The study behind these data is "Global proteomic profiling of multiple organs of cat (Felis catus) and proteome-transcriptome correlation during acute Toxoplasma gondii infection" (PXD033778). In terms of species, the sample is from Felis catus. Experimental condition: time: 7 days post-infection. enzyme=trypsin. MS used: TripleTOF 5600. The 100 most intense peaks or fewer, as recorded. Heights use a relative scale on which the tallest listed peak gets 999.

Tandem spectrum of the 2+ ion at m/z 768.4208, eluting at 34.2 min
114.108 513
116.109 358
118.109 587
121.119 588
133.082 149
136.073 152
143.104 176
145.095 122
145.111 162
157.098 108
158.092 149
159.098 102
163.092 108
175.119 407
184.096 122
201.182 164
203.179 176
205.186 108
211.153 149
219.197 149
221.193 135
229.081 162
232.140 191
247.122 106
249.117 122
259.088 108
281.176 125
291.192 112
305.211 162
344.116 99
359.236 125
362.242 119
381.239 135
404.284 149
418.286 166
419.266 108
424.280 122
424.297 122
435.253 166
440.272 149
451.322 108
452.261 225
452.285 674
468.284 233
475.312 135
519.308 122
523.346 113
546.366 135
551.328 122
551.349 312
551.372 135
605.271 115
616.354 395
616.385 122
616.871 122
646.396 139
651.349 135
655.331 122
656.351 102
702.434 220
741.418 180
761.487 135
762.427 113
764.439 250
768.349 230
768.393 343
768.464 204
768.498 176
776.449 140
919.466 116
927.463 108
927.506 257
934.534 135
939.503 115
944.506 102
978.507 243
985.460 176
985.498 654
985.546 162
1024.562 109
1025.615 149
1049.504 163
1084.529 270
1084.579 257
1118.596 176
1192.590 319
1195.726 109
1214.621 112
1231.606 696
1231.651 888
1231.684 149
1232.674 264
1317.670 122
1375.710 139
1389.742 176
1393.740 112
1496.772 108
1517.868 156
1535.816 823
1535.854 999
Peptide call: [iTRAQ8plex]-FVPIVAEEDGR (prob. 0.98)
PTMs: an iTRAQ 8-plex tag on the N-terminus; Precursor error: -1.8 ppm; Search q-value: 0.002; Source protein: ATP-sensitive inward rectifier potassium channel 11 (KCNJ11, A0ABI7ZBY3); Organism: Felis catus; Precursor neutral mass: 1534.827 Da
Explained peaks: 175.119 [y1], 232.140 [y2], 985.498 [y9], 452.285 [b1], 551.349 [b2], 761.487 [b4], 158.092 [y1-NH3], 305.211 [tag ion], 114.108 [reporter], 116.109 [reporter], 118.109 [reporter], 121.119 [reporter]